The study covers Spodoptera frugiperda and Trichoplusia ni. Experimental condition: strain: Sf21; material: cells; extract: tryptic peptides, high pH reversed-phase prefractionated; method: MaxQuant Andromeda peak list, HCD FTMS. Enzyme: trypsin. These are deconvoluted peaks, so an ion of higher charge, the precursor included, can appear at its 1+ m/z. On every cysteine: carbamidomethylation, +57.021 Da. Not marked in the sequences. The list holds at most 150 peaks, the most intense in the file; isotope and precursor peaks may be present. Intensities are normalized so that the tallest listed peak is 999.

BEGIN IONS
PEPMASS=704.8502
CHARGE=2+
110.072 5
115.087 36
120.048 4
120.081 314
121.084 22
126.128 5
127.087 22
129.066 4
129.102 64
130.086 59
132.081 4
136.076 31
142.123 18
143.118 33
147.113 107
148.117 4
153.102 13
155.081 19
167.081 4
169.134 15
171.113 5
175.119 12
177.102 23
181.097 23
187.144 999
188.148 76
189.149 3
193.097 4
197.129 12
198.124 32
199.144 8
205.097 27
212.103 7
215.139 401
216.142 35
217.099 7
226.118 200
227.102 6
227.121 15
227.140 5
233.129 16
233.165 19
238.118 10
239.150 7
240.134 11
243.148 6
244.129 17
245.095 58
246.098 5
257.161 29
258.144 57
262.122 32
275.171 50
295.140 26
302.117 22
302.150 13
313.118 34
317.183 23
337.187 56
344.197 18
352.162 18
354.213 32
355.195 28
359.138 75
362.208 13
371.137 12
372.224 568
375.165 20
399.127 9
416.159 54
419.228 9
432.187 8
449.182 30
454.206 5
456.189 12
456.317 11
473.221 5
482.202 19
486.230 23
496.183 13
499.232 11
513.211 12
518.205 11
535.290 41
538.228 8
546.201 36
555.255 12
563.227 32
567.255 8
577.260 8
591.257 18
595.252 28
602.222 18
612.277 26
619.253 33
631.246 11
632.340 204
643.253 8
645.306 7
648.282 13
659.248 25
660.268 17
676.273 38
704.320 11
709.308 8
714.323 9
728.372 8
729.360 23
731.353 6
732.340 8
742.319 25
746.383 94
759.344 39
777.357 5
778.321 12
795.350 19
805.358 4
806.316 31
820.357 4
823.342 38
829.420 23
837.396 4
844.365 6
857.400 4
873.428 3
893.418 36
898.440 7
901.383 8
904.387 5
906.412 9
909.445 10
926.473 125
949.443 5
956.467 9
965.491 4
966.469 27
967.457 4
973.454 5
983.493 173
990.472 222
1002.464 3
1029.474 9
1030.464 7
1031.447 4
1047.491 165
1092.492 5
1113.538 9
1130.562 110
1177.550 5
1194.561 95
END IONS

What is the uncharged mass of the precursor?
Neutral mass: 1407.686 Da; formula: (m/z − 1.00728) × 2.

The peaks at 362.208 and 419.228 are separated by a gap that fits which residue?
The peaks are 57.020 apart, matching glycine (G) with residue mass 57.021.

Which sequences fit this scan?
TLFGPM(ox)NPYPQK - 0.99

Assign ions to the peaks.
  147.113 y1
  275.171 y2
  372.224 y3
  535.290 y4
  632.340 y5
  746.383 y6
  893.418 y7
  990.472 y8
  1047.491 y9
  1194.561 y10
  215.139 b2
  362.208 b3
  419.228 b4
  777.357 b7
  129.102 y1-H2O
  130.086 y1-NH3
  257.161 y2-H2O
  258.144 y2-NH3
  354.213 y3-H2O
  355.195 y3-NH3
  729.360 y6-NH3
  829.420 y7-CH4SO
  926.473 y8-CH4SO
  983.493 y9-CH4SO
  1030.464 y9-NH3
  1130.562 y10-CH4SO
  197.129 b2-H2O
  344.197 b3-H2O
  645.306 b6-H2O
  759.344 b7-H2O
  187.144 a2
  127.087 internal GP-CO
  155.081 internal GP
  177.102 internal FG-CO
  198.124 internal PQ-CO
  205.097 internal FG
  212.103 internal NP
  217.099 internal PM(ox)-CO
  226.118 internal PQ
  245.095 internal PM(ox)
  302.117 internal GPM(ox)
  302.150 internal FGP
  359.138 internal PM(ox)N
  375.165 internal NPY
  416.159 internal GPM(ox)N
  449.182 internal FGPM(ox)
  456.189 internal PM(ox)NP
  619.253 internal PM(ox)NPY
  120.081 imm F
  136.076 imm Y
  121.084 imm F isotope
  148.117 y1 isotope
  188.148 a2 isotope
  189.149 a2 2nd isotope
  216.142 b2 isotope
  227.121 internal PQ isotope
  246.098 internal PM(ox) isotope